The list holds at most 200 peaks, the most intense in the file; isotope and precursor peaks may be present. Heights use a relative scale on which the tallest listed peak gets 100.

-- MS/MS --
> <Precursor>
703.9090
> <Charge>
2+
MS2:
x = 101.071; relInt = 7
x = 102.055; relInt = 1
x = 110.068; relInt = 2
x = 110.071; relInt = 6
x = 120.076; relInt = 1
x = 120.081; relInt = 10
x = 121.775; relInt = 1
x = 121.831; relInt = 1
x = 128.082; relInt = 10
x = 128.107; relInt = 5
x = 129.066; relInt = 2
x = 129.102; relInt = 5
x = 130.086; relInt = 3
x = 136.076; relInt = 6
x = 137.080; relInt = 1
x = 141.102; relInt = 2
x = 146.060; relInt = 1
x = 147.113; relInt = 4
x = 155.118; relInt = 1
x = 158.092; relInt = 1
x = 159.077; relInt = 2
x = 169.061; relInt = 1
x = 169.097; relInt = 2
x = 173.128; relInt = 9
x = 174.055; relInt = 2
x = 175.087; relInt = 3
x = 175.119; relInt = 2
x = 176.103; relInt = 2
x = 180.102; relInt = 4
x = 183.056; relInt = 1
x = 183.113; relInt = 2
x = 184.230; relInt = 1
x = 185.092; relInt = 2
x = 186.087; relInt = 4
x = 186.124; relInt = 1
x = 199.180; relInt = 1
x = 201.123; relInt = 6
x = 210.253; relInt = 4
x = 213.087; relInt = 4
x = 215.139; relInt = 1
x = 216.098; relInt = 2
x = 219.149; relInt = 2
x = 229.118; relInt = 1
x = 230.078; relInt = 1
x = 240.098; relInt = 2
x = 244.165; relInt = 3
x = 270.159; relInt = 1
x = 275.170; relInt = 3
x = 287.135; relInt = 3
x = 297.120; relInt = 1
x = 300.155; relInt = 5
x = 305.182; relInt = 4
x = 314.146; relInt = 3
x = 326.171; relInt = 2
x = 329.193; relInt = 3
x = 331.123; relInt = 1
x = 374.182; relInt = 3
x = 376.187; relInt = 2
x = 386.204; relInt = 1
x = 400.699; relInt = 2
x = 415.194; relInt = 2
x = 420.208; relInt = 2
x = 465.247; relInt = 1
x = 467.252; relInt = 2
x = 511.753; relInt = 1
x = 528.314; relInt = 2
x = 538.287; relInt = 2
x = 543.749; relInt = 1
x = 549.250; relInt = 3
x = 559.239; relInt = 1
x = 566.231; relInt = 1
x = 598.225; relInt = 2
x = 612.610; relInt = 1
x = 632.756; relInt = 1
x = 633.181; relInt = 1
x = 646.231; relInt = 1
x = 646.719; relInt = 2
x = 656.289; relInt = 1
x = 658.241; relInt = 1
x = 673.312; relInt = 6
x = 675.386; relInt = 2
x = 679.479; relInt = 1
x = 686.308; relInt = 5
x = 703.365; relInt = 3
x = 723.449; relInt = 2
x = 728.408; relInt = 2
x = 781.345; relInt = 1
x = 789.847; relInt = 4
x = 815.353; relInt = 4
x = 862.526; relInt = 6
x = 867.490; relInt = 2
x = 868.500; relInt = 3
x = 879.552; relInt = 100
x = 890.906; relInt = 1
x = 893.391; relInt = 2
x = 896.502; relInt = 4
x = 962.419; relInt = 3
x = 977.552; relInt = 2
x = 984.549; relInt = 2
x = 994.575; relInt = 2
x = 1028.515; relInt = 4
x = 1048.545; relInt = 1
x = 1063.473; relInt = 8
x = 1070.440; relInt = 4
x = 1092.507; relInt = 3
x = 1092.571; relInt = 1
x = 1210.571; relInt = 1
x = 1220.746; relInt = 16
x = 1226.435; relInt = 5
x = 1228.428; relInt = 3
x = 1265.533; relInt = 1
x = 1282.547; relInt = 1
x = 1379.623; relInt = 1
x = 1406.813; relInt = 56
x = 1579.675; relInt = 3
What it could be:
* ADIIDPALLRPGR (98%)
Calculated mass: 1405.8041 Da | Matched intensity: 42% | Cleavages seen: 6 of 12 | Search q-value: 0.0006 | Observed mass: 1405.803 Da
Peak identities: [(158.092, "y_1-NH3"), (159.077, "a_2"), (169.061, "b_2-H2O"), (175.119, "y_1"), (300.155, "b_3"), (326.171, "internal-IDP"), (329.193, "y_3"), (862.526, "y_8-NH3"), (879.552, "y_8"), (977.552, "y_9-NH3"), (994.575, "y_9"), (1220.746, "y_11"), (1406.813, "precursor")]

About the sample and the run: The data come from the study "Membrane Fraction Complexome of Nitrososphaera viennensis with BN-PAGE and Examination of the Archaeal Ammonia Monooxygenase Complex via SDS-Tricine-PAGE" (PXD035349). Derived from Nitrososphaera viennensis EN76. Sample details: strain: EN76; material: membrane fraction; medium: freshwater medium with ammonium chloride and pyruvate; setting: continuous bioreactor culture; extract: n-dodecyl-beta-D-maltoside solubilised membrane proteins, gel bands. The digesting enzyme was trypsin. The measurements were made on Q Exactive HF. Note that fragments of known charge are reported as if singly charged.